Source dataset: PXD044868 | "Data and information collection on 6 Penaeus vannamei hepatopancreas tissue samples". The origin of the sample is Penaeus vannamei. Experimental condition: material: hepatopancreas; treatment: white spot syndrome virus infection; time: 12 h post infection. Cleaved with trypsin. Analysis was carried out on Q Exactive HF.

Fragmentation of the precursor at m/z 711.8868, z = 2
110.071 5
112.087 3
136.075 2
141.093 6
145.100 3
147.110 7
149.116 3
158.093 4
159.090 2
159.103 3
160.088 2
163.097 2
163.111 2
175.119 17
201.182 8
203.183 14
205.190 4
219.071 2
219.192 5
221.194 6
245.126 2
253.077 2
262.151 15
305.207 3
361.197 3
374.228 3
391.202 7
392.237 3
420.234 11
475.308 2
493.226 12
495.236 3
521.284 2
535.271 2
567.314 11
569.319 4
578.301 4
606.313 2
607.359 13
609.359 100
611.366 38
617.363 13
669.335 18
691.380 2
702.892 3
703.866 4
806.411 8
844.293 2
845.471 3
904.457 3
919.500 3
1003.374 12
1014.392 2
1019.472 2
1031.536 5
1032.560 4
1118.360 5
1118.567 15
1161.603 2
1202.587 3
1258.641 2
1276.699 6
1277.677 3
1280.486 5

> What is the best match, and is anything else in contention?
1) (itraq8)-SGEIDILESR, probability 0.99

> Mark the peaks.
112.087	Imm-R-NH3
158.093	y(1)-NH3
175.119	y(1)
245.126	y(2)-NH3
262.151	y(2)
578.301	b(3)
617.363	y(5)
691.380	b(4)
702.892	precursor-H2O++
806.411	b(5)
845.471	y(7)
919.500	b(6)
1031.536	y(9)

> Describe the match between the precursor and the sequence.
m/z calculated: 711.8907. Resulting error: -5.5 ppm.

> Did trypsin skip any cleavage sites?
No.